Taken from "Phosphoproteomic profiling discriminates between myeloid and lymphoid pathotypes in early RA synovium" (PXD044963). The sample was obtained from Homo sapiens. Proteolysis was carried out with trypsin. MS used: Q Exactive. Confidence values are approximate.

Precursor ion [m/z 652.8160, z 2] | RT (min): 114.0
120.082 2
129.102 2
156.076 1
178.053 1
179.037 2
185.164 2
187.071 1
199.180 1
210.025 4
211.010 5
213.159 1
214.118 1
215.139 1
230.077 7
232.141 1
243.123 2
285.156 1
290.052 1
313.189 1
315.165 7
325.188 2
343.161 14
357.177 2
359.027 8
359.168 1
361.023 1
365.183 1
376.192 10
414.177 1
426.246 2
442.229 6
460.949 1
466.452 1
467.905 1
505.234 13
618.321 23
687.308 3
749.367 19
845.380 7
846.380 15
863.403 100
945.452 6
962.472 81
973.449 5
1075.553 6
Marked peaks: 232.141 -> y2 +GR; 376.192 -> y4 +GS; 505.234 -> y5 +E; 618.321 -> y6 +L; 749.367 -> y7 +M; 863.403 -> y8 +N; 962.472 -> y9 +V; 1075.553 -> y10 +I; 230.077 -> b2 +(+43.01)-GE; 343.161 -> b3 +I; 442.229 -> b4 +V; 687.308 -> b6 +NM; 359.168 -> y4-17; 846.380 -> y8-17; 945.452 -> y9-17; 315.165 -> a3; 185.164 -> int. IV-28; 187.071 -> int. EG; 213.159 -> int. IV; 214.118 -> int. VN
Potential peptides:
1. (+43.01)-GEIVNMLEGSGR, 85%
2. another sequence or form, 15%
Molecular formula: C52H89N17O20S | Matched intensity: 85% | Backbone bonds with an ion: 8 of 11 | Protein: Ankyrin-1 (ANK1, P16157) | Order taken from the database: G1-E2, G9-S10, G11-R12